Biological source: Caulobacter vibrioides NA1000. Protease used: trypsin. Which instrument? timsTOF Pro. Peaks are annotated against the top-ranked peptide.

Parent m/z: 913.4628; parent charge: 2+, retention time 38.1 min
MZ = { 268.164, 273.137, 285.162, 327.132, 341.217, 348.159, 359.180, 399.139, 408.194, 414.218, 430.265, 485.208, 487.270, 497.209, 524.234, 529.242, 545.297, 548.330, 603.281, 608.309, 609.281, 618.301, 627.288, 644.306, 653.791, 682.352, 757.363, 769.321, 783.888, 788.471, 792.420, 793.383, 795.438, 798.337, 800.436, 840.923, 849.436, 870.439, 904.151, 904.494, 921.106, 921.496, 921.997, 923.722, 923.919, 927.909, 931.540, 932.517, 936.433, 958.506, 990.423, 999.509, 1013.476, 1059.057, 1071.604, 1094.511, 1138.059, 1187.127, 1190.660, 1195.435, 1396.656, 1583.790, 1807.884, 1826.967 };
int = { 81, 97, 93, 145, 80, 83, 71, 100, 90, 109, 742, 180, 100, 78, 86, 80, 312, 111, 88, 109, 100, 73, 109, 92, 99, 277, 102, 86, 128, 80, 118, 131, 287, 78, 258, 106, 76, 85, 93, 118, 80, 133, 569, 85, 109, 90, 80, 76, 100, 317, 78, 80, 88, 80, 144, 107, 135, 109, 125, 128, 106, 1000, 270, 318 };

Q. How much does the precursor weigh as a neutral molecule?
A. By the relation M = (m/z − 1.00728) × 2, M is 1824.911 Da.

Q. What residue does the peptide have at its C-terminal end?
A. Lysine, written K.

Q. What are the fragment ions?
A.
430.265	y4
545.297	y5 +D
682.352	y6 +H
795.438	y7 +I
958.506	y8 +Y
1071.604	y9 +I
1583.790	y13
1396.656	b11
783.888	y13-NH3++
1013.476	b8-H2O
327.132	int. PDN
414.218	int. NWI
529.242	int. DNWI

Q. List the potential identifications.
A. ELPDNWIYIHDPSVK - secure, 99%

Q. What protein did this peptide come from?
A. Protoporphyrinogen oxidase (CCNA_01157, A0A0H3C6L7), residues 316 to 330.

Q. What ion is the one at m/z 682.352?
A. The m/z 682.352 peak is y6, meaning the last 6 residues (HDPSVK), charge 1+.

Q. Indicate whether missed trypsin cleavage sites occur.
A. None were missed.